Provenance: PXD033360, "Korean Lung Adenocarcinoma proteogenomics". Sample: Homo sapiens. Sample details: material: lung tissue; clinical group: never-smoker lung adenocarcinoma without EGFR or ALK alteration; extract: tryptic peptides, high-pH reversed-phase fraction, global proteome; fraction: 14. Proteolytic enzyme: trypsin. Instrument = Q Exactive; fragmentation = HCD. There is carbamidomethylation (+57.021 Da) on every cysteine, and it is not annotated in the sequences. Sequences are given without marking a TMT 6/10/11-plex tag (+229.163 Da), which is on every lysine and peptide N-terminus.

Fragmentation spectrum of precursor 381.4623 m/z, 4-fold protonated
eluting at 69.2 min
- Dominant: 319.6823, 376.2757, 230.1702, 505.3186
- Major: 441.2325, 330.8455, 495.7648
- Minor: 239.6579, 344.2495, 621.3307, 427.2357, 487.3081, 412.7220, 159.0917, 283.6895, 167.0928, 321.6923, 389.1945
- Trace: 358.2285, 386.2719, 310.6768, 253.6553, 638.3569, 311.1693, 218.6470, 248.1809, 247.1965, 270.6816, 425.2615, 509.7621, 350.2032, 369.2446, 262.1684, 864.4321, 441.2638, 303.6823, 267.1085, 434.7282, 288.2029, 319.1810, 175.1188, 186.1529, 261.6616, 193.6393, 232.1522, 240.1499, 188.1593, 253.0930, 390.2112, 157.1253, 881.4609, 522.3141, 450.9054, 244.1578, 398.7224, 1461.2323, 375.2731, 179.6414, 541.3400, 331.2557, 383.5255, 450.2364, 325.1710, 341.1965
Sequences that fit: {"RHDWGHEK": "99%"}
Modified residues: only the fixed ones
Mass error: -0.4 ppm
Intensity explained: 65%
Bonds covered: 7 of 7
Measured neutral mass: 1521.820 Da
Residues the ladder does not order: none
Fragment assignments: {"376.2757": "y1+", "505.3186": "y2+", "321.6923": "y3++", "350.2032": "y4++", "386.2719": "b1+", "193.6393": "b1++", "262.1684": "b2++", "638.3569": "b3+", "319.6823": "b3++", "412.7220": "b4++", "881.4609": "b5+", "441.2325": "b5++", "509.7621": "b6++", "487.3081": "y2-H2O+", "244.1578": "y2-H2O++", "341.1965": "y4-H2O++", "434.7282": "y5-NH3++", "253.6553": "b2-NH3++", "621.3307": "b3-NH3+", "310.6768": "b3-H2O++", "311.1693": "b3-NH3++", "864.4321": "b5-NH3+", "253.0930": "internal HD", "267.1085": "internal HE", "159.0917": "Imm-W", "230.1702": "intact tag"}